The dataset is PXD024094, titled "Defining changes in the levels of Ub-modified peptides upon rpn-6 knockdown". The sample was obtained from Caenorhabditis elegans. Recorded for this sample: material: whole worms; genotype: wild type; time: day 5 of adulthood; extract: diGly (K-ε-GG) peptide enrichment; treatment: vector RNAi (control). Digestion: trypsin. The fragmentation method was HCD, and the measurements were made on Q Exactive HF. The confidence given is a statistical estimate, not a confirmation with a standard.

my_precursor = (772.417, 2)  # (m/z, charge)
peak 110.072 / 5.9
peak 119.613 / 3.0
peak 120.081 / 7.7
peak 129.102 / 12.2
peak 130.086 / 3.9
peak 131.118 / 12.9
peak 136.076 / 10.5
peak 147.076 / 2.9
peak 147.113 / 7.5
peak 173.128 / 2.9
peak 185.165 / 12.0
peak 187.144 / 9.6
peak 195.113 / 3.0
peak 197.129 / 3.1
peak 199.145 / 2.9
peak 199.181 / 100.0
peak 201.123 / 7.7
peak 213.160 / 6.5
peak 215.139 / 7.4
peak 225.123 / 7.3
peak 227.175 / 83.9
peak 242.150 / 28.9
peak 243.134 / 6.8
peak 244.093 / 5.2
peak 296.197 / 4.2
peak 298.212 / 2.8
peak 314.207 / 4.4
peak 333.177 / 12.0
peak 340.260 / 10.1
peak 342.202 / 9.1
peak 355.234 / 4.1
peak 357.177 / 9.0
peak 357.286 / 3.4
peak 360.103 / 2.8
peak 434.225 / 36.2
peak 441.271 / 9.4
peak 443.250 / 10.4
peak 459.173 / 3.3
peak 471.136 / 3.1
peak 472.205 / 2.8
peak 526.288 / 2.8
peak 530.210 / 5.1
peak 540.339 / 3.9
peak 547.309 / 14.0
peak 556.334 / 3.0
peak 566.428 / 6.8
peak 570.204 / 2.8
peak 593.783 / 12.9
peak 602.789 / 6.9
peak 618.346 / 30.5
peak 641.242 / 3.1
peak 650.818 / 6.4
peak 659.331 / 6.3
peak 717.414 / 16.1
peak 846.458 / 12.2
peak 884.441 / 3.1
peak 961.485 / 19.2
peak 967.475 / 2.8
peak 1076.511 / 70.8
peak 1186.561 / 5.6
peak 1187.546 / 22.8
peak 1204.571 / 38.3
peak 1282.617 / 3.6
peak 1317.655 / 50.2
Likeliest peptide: LILQDDEVAITGEK
Conf.: 0.99
Molecular formula: C67H114N16O25
Intensity explained: 79%
Observed mass: 1542.819 Da
Termini: one end was not made by the enzyme
Assignments: a2 = 199.181, b2 = 227.175, y10 = 1076.511, y12 = 1317.655, y11 = 1204.571, y4 = 434.225, y6 = 618.346, internal-LQ = 242.150, y11-NH3 = 1187.546, y9 = 961.485, y7 = 717.414, y5 = 547.309, y11-H2O^2+ = 593.783, y8 = 846.458, y1-H2O = 129.102, y3 = 333.177, b3 = 340.260, internal-IT-CO = 187.144, internal-LQD = 357.177, y1 = 147.113, internal-IT = 215.139, y11^2+ = 602.789, y12-NH3^2+ = 650.818, y12^2+ = 659.331, y11-H2O = 1186.561, internal-QD = 244.093, internal-ILQ = 355.234, y1-NH3 = 130.086, internal-DDEV = 459.173, internal-IT-H2O = 197.129, internal-DDE = 360.103, internal-LQDD = 472.205